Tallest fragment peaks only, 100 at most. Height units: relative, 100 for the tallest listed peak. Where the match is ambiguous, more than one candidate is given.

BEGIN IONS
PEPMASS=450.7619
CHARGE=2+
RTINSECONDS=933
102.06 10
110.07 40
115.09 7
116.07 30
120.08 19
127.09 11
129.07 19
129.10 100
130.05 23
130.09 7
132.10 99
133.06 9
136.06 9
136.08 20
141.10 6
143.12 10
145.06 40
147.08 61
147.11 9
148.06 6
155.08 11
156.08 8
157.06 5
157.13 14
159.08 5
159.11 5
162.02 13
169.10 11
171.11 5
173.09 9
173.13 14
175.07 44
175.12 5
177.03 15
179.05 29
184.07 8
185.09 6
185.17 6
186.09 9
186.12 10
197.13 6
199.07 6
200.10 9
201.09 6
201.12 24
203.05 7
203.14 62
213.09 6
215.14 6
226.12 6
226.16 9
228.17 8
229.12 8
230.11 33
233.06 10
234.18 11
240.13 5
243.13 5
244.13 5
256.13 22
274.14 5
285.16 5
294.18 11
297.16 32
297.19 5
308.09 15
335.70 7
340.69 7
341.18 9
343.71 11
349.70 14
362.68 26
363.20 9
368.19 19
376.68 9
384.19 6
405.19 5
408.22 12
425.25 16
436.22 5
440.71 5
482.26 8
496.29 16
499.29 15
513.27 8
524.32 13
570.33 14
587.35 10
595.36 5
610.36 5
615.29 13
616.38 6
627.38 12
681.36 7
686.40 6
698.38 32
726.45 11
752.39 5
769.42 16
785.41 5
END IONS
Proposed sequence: SSVKPAQAL
Conf.: very strong, 99%
Formula: C39H69N11O13 | Calculated monoisotopic mass: 899.5076 Da | Error: +1.8 ppm | Bonds covered: 6 of 8 | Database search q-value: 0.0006 | Organism: Mus musculus
Peak annotations: 132.10: y1+, 147.08: a2+, 157.06: b2-H2O+, 175.07: b2+, 203.14: y2+, 256.13: b3-H2O+, 274.14: b3+, 297.16: int(PAQ), 297.19: int(KPA), 340.69: b7-H2O++, 341.18: b7-NH3++, 349.70: b7++, 368.19: int(PAQA), 425.25: int(KPAQ), 482.26: b5-NH3+, 499.29: b5+, 570.33: b6+, 610.36: y6-NH3+, 627.38: y6+, 681.36: b7-NH3+, 698.38: b7+, 726.45: y7+, 752.39: b8-NH3+, 769.42: b8+

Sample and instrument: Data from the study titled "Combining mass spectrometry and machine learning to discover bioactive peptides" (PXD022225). This one is from Mus musculus. Enzyme: none (no digestion step). The technique used to fragment the peptides was HCD.